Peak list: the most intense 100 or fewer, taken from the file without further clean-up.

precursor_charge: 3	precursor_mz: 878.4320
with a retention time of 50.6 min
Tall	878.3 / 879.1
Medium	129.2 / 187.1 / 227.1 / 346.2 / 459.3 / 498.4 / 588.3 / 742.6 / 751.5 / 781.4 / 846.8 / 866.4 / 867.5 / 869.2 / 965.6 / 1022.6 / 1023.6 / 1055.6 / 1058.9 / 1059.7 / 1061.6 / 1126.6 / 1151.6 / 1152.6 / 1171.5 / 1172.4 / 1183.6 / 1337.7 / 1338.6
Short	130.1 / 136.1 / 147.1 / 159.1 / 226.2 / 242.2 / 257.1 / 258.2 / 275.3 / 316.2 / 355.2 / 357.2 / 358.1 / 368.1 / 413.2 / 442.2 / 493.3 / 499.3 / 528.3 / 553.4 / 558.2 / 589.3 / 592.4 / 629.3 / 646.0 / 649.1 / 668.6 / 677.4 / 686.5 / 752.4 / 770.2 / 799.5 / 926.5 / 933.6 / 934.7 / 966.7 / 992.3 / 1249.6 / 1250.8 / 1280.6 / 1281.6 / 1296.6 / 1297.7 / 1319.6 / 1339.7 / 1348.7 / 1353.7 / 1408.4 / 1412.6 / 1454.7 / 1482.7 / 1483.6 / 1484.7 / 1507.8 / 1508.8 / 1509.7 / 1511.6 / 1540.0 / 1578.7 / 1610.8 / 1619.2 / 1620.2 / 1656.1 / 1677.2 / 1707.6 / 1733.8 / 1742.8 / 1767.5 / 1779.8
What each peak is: 1022.6 [y9]; 866.4 [y7]; 1337.7 [y12]; 1151.6 [y10]; 129.2 [y1-H2O]; 781.4 [y15-NH3++ or y15-H2O++]; 1183.6 [b11]; 1171.5 [b22-H2O++ or b22-NH3++]; 867.5 [y7 M+1]; 751.5 [y6]; 1055.6 [b9]; 1338.6 [y12 M+1]; 459.3 [y4]; 346.2 [y3]; 1152.6 [y10 M+1]; 1126.6 [b10]; 965.6 [y8]; 588.3 [y5]; 498.4 [b4]; 1280.6 [y11]; 592.4 [b11++]; 147.1 [y1]; 258.2 [y2-NH3]; 136.1 [immonium Y]; 752.4 [y6 M+1]; 966.7 [y8 M+1]; 1296.6 [b12]; 926.5 [b8]; 257.1 [y2-H2O]; 668.6 [b13-H2O++]; 275.3 [y2]; 677.4 [b13++]; 649.1 [b12++]; 242.2 [b2]; 528.3 [b9++]; 1281.6 [y11 M+1]; 589.3 [y5 M+1]; 1297.7 [b12 M+1]; 499.3 [b4 M+1]; 1353.7 [b13]; 1507.8 [y14]; 1482.7 [b14]; 1454.7 [a14]; 1483.6 [b14 M+1]; 1578.7 [y15]; 1508.8 [y14 M+1]
Possible sequences:
* LKQQPEMAEAGLGEEGVDYELAQK, confident, 99%
Mods: none; Elemental formula: C113H181N29O41S; Calculated monoisotopic mass: 2632.2690 Da; Intensity explained: 47%; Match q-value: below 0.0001; Source protein: Protein Shroom4 (Shroom4, Q1W617); Residues the ladder does not order: L1-K2, P5-A8

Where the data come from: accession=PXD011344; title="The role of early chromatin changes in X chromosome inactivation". Sample organism: Mus musculus. The sample: strain: TX1072 female embryonic stem cell line or derived clone; material: embryonic stem cell nuclear extract; extract: anti-FLAG immunoprecipitation, on-bead digest. Peptides were produced with trypsin as the protease. Tandem mass spectra were obtained on Orbitrap Fusion by means of HCD fragmentation. Fragments were measured at unit resolution, so match them within 0.5 m/z.